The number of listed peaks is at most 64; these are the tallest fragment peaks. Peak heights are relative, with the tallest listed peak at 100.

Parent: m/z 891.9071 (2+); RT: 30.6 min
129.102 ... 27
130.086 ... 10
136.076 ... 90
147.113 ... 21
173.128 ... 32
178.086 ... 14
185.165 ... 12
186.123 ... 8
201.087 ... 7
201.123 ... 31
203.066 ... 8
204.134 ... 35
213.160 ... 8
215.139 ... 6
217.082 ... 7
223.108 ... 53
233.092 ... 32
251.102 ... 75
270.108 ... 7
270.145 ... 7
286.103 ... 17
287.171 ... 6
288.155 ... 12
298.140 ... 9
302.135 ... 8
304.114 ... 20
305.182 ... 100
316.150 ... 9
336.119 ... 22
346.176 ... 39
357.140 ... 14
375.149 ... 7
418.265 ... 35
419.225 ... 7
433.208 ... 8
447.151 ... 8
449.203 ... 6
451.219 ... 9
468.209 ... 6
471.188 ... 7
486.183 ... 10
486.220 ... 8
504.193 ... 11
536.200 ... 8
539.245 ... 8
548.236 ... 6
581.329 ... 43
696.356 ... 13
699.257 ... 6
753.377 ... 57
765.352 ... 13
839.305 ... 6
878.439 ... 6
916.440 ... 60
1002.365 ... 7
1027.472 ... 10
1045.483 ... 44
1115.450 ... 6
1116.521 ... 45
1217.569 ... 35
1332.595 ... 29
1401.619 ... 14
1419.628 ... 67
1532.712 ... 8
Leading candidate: YSISDTAEYGDYITGK
ID confidence: secure
Chemical formula: C79H115N17O30
Bond coverage: 14 of 15
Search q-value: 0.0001
Order not shown by the fragments: Y1-S2
Ions assigned:
| m/z | ion |
|---|---|
| 129.102 | y1-18 |
| 130.086 | y1-17 |
| 136.076 | Imm-Y |
| 147.113 | y1 |
| 173.128 | internal SI-28 |
| 186.123 | y2-18 |
| 201.087 | internal AE |
| 201.123 | internal SI |
| 203.066 | internal SD |
| 204.134 | y2 |
| 215.139 | internal IT |
| 217.082 | internal DT |
| 223.108 | a2 |
| 233.092 | b2-18 |
| 251.102 | b2 |
| 286.103 | internal SDT-18 |
| 287.171 | y3-18 |
| 288.155 | y3-17 |
| 298.140 | internal ISD-18 |
| 302.135 | internal TAE |
| 304.114 | internal SDT |
| 305.182 | y3 |
| 316.150 | internal ISD |
| 336.119 | internal YGD |
| 346.176 | b3-18 |
| 375.149 | internal SDTA |
| 418.265 | y4 |
| 433.208 | b4-18 |
| 449.203 | internal GDYI |
| 451.219 | b4 |
| 548.236 | b5-18 |
| 581.329 | y5 |
| 696.356 | y6 |
| 753.377 | y7 |
| 916.440 | y8 |
| 1027.472 | y9-18 |
| 1045.483 | y9 |
| 1116.521 | y10 |
| 1217.569 | y11 |
| 1332.595 | y12 |
| 1401.619 | y13-18 |
| 1419.628 | y13 |
| 1532.712 | y14 |

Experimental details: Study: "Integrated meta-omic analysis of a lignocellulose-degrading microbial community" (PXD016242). The sample: organism: SEM1b microbial consortium (Ruminiclostridium thermocellum, Coprothermobacter proteolyticus, Methanothermobacter thermautotrophicus and others); material: cells from culture; medium: spruce cellulose medium; time: 13 h. The digesting enzyme was trypsin. Acquisition: HCD on Q Exactive.